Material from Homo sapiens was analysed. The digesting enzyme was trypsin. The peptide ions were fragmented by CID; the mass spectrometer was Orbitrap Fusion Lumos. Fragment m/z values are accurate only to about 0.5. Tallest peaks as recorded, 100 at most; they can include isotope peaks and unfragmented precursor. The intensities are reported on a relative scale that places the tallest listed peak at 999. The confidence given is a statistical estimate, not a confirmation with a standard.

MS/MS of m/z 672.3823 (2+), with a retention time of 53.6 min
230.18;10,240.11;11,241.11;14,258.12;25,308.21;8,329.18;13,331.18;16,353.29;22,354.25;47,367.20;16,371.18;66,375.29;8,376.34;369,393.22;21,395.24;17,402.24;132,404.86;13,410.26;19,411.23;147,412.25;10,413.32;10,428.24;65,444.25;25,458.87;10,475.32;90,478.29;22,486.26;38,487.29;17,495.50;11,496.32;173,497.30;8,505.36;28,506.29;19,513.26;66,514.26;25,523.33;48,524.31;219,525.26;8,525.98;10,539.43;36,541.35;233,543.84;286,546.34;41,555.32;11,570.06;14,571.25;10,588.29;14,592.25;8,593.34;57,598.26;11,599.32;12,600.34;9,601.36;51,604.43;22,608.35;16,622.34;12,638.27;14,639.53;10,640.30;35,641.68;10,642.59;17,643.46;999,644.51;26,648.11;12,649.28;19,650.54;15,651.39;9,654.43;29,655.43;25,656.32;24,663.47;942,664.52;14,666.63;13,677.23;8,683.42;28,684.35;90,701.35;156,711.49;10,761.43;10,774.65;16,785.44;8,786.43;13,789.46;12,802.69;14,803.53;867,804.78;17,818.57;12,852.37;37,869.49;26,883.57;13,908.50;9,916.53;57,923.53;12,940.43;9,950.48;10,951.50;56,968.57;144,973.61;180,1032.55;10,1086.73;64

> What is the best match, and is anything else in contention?
QELGIC(cam)PAVK(tmt) (99%)

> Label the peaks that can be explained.
b2+ = 258.12 | b3-H2O+ = 353.29 | b3-NH3+ = 354.25 | b3+ = 371.18 | y1+ = 376.34 | y5++ = 402.24 | b4-NH3+ = 411.23 | b4-NH3+ iso1 = 412.25 | b4+ = 428.24 | y2+ = 475.32 | b5-H2O+ = 523.33 | b5-NH3+ = 524.31 | b5-NH3+ iso1 = 525.26 | b5+ = 541.35 | y8++ = 543.84 | y3+ = 546.34 | y4+ = 643.46 | y4+ iso1 = 644.51 | parent-H2O++ = 663.47 | b6-H2O+ = 683.42 | b6-NH3+ = 684.35 | b6+ = 701.35 | y5+ = 803.53 | b8-NH3+ = 852.37 | b8+ = 869.49 | y6+ = 916.53 | b9-NH3+ = 951.50 | b9+ = 968.57 | y7+ = 973.61 | y8+ = 1086.73